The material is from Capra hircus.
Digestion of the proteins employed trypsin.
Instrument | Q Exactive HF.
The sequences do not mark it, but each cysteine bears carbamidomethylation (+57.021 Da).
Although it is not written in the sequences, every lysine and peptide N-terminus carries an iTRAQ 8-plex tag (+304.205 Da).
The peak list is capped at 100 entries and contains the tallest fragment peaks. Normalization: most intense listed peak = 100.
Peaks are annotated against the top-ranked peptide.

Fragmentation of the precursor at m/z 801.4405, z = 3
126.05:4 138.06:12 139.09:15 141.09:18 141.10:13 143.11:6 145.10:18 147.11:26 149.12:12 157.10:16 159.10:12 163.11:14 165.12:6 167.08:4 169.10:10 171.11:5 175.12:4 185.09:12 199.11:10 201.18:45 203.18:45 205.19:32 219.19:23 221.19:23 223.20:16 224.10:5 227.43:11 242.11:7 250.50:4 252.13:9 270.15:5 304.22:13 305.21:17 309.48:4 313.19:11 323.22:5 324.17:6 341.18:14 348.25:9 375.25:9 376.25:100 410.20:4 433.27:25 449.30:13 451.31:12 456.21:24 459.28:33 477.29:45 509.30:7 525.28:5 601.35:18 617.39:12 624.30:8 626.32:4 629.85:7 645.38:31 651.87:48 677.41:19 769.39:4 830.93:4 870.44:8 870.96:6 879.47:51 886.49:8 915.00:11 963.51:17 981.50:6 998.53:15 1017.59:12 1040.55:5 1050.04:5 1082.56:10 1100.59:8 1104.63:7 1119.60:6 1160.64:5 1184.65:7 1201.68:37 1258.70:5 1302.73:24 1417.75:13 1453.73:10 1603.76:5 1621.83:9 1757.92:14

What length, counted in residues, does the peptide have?
Length: 18 residues.

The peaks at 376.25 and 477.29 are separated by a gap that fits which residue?
The step is 101.04; threonine (T) has residue mass 101.05 and matches it.

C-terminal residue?
The residue is lysine (K).

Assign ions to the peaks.
| m/z | ion |
|---|---|
| 451.31 | y1 +K |
| 677.41 | y3 +PE |
| 1017.59 | y6 +PSR |
| 509.30 | y6^2 |
| 1104.63 | y7 +S |
| 1201.68 | y8 +P |
| 601.35 | y8^2 |
| 1302.73 | y9 +T |
| 651.87 | y9^2 |
| 1417.75 | y10 +D |
| 830.93 | y13^2 +SGV |
| 1757.92 | y14 +P |
| 879.47 | y14^2 |
| 915.00 | y15^2 +A |
| 963.51 | y16^2 +P |
| 376.25 | b1 +A |
| 477.29 | b2 +T |
| 645.38 | b4 +PA |
| 886.49 | b7 +PSG |
| 1100.59 | b9 +VD |
| 1184.65 | y8-17 |
| 870.96 | y14-17^2 |
| 459.28 | b2-18 |
| 1082.56 | b9-18 |
| 348.25 | a1 |
| 449.30 | a2 |
| 617.39 | a4 |
| 141.10 | int PA-28 |
| 157.10 | int GV |
| 167.08 | int PS-18 |
| 169.10 | int PA |
| 171.11 | int TP-28 |
| 185.09 | int PS |
| 199.11 | int TP |
| 224.10 | int PSG-18 |
| 242.11 | int PSG |
| 252.13 | int TPA-18 |
| 270.15 | int TPA |
| 341.18 | int PSGV |
| 410.20 | int PAPSG |
| 456.21 | int PSGVD |
| 525.28 | int PSPSR |
| 305.21 | tag ion |

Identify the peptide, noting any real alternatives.
ATPAPSGVDTPSPSRPEK (0.99)

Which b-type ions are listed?
b1, b2, b4, b7 and b9.

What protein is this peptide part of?
Collagen alpha-3(VI) chain (A0A8C2RV80), residues 1612 to 1629 (not unique: other genes encoding it, 9).

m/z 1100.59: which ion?
Ion: b9. m/z: 1100.59. Corresponds to the first 9 residues (ATPAPSGVD), charge 1+.

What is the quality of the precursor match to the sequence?
With a calculated m/z of 801.4427, the error comes to -2.7 ppm.